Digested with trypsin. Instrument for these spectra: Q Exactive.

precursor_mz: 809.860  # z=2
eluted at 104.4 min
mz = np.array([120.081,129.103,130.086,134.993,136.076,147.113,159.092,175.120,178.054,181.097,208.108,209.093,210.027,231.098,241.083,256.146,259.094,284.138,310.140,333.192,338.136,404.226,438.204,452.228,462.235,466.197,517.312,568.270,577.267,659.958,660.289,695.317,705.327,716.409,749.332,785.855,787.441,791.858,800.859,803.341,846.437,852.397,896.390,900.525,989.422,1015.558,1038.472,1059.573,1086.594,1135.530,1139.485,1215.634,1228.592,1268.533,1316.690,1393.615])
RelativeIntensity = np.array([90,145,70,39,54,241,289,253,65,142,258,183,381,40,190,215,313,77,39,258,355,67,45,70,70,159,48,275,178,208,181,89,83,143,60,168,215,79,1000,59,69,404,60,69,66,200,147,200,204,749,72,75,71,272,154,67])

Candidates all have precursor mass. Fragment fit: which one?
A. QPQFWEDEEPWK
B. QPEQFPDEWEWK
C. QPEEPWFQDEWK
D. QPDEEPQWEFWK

C fits best.

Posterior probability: 0.99
Fragment assignments: 800.86 (prec-18^2+), 1135.53 (y8), 852.40 (y6), 338.14 (b3-17), 259.09 (int(EE)), 159.09 (W immonium), 568.27 (y8^2+), 1268.53 (b10-18), 208.11 (b2-18), 333.19 (y2), 147.11 (y1), 241.08 (int(EE-18)), 209.09 (b2-17), 577.27 (y4), 466.20 (b4-18), 1038.47 (y7), 129.10 (y1-18), 120.08 (F immonium), 705.33 (y5), 1139.49 (b9-18), 130.09 (y1-17), 462.24 (y3), 1393.62 (y10), 749.33 (b6-18), 896.39 (b7-18), 803.34 (int(PWFQDE)), 231.10 (int(EE-28))